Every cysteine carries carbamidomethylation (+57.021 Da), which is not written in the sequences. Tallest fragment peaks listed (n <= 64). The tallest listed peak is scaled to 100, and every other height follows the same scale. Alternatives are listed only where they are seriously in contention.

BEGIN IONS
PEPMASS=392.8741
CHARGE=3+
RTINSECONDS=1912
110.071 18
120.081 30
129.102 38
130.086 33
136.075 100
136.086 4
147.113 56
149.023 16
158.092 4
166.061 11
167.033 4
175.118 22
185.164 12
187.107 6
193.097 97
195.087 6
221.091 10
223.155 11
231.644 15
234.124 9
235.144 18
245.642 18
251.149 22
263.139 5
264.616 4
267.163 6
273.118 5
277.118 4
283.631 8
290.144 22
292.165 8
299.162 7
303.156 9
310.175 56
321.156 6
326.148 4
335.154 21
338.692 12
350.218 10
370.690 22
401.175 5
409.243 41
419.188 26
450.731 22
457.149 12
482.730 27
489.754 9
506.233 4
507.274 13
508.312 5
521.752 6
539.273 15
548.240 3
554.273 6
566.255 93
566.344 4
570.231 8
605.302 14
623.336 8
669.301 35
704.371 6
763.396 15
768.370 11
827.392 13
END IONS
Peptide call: VLHGM[+15.9949]DVVYK
Reliability: 0.99
Mods: oxidation on M5
Precursor mass error: -0.3 ppm
Intensity explained: 57%
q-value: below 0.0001
Order not shown by the fragments: G4-M5
Peaks accounted for: 147.113 y1, 310.175 y2, 409.243 y3, 508.312 y4, 623.336 y5, 827.392 y7, 482.730 y8^2, 539.273 y9^2, 350.218 b3, 554.273 b5, 669.301 b6, 335.154 b6^2, 768.370 b7, 129.102 y1-H2O, 130.086 y1-NH3, 292.165 y2-H2O, 763.396 y7-CH4SO, 450.731 y8-CH4SO^2, 507.274 y9-CH4SO^2, 605.302 b6-CH4SO, 326.148 b6-H2O^2, 704.371 b7-CH4SO, 185.164 a2, 195.087 internal-HG, 223.155 internal-LH-CO, 235.144 internal-VY-CO, 251.149 internal-LH, 263.139 internal-VY, 457.149 internal-HGM[+15.9949]D, 110.071 immonium H, 136.075 immonium Y

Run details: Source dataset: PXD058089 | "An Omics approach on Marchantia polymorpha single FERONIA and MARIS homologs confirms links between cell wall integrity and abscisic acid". The sample was obtained from Marchantia polymorpha. The sample: run type: fraction series; material: thallus with rhizoids; pooled conditions: Tak-1, Tak-2, Mpfer-1, Mpmri-1; extract: strong cation exchange fractionation; fraction: SCX fraction 8. The protease used was trypsin. MS2 spectra: HCD, acquired on Q Exactive Plus.